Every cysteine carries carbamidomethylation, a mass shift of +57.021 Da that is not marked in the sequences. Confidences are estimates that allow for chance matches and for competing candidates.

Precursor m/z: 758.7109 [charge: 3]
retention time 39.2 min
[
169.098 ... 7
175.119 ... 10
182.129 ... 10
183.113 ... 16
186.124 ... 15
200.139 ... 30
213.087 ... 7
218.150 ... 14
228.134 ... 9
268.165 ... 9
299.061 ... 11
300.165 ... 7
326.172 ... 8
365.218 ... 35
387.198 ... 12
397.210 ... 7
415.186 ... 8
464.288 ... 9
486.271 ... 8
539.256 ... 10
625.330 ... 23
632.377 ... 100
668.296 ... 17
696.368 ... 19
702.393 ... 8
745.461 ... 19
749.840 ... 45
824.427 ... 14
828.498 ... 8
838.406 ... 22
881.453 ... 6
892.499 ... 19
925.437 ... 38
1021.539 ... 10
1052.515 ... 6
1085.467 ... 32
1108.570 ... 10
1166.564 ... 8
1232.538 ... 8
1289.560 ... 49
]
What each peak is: 218.150: y2, 365.218: y3, 183.113: y3^2+, 464.288: y4, 268.165: y5^2+, 632.377: y6, 745.461: y7, 892.499: y8, 1021.539: y9, 1108.570: y10, 300.165: b4, 625.330: b7, 696.368: b8, 824.427: b9, 881.453: b10, 1052.515: b13, 1166.564: b14, 200.139: y2-H2O, 828.498: y8-CH4SO, 169.098: int(PA), 186.124: int(GK), 213.087: int(PD), 326.172: int(PDI), 397.210: int(PDIA), 486.271: int(PAVFA)
Top candidate: GGGKPDIAQGGGGNSEM(ox)IPAVFAK (99%)
Modified residues: oxidation on M17; Molecular formula: C97H156N28O33S; Calculated mass: 2273.1110 Da; Mass error: -0.1 ppm; Share of listed intensity explained: 59%; Cleavages seen: 15 of 23; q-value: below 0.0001; Measured neutral mass: 2273.111 Da

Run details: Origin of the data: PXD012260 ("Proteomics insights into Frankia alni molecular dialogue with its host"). Organism of origin: Frankia alni ACN14a. Sample details: strain: ACN14a. Digestion of the proteins employed trypsin. Mass spectrometer used: Q Exactive.